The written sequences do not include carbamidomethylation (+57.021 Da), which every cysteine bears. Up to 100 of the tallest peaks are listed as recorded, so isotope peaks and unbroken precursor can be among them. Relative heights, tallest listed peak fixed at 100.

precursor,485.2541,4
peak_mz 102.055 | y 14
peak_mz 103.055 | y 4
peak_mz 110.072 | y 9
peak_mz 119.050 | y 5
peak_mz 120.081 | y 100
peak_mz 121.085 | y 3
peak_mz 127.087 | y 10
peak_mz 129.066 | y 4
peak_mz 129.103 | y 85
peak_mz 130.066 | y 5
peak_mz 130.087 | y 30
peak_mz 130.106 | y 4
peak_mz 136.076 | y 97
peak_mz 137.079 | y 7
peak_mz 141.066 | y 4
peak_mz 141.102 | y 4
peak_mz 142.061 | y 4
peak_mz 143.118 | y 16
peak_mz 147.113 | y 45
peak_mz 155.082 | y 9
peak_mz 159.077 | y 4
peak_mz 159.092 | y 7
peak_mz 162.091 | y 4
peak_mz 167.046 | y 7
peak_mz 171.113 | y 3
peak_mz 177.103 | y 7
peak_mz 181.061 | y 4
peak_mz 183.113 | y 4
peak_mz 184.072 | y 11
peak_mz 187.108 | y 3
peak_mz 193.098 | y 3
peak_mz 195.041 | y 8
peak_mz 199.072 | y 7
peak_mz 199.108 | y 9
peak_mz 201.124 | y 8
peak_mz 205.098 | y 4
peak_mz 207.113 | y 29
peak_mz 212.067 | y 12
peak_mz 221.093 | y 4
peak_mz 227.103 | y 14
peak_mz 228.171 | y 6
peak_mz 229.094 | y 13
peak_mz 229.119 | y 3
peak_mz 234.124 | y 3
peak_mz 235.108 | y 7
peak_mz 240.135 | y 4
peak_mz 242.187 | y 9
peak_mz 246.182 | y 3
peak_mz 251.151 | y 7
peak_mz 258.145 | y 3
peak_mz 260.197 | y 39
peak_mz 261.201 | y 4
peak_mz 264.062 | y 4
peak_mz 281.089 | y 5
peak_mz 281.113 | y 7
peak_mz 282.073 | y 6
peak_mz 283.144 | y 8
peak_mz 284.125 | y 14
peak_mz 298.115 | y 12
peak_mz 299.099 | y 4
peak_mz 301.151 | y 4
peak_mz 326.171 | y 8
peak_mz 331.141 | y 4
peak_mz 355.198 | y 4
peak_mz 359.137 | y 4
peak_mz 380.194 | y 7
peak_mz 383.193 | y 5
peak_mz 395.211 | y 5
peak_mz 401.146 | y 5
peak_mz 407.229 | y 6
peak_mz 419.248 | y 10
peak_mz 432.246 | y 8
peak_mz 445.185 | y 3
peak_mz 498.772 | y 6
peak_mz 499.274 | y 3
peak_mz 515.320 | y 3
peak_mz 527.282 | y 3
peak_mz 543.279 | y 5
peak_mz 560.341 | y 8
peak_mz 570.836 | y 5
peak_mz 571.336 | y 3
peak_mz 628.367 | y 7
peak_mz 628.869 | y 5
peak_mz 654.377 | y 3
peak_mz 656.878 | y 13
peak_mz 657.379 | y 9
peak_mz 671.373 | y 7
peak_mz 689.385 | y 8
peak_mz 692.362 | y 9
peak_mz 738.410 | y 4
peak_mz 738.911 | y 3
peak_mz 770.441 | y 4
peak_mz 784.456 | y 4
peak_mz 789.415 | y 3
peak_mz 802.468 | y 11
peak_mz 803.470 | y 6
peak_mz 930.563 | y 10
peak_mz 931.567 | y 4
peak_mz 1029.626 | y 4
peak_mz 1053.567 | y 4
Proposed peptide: NNSFYGPEVKIEKGDLK, 99%
Mods: none
Chemical formula: C87H136N22O28
Theoretical neutral mass: 1936.9894 Da
Error: -1.1 ppm
Intensity explained: 75%
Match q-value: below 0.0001
Protein: Xanthine dehydrogenase/oxidase (Xdh, Q00519)
Order not shown by the fragments: S3-F4, P7-E8, G14-D15
Interpreted peaks: 102.055 (imm(E)) | 120.081 (imm(F)) | 121.085 (imm(F) isotope) | 127.087 (internal GP-CO) | 129.103 (y1-H2O) | 130.087 (y1-NH3) | 130.106 (y1-H2O isotope) | 136.076 (imm(Y)) | 137.079 (imm(Y) isotope) | 147.113 (y1) | 155.082 (internal GP) | 193.098 (internal YG-CO) | 199.108 (internal PE-CO) | 201.124 (internal EV-CO) | 207.113 (internal SF-CO) | 212.067 (b2-NH3) | 221.093 (internal YG) | 227.103 (internal PE) | 228.171 (internal VK) | 229.094 (b2) | 229.119 (internal EV) | 235.108 (internal SF) | 240.135 (internal EK-H2O) | 242.187 (y2-H2O) | 258.145 (internal EK) | 260.197 (y2) | 261.201 (y2 isotope) | 284.125 (internal GPE) | 298.115 (b3-H2O) | 299.099 (b3-NH3) | 301.151 (internal KGD) | 326.171 (internal PEV) | 383.193 (internal GPEV) | 419.248 (y11^3+) | 432.246 (y4) | 445.185 (b4-H2O) | 515.320 (y9^2+) | 560.341 (y5) | 570.836 (y10-H2O^2+) | 571.336 (y10-H2O^2+ isotope) | 628.367 (y11^2+) | 628.869 (y11^2+ isotope) | 656.878 (y12^2+) | 657.379 (y12^2+ isotope) | 671.373 (y6-H2O) | 689.385 (y6) | 738.410 (y13^2+) | 738.911 (y13^2+ isotope) | 784.456 (y7-H2O) | 802.468 (y7) | 803.470 (y7 isotope) | 930.563 (y8) | 931.567 (y8 isotope) | 1029.626 (y9)

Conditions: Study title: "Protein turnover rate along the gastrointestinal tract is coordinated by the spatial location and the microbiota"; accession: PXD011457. The biological source of the sample is Mus musculus. Experimental condition: fraction: SAX fraction pH 3. Enzymatic digestion was performed using trypsin. Fragmentation technique: HCD.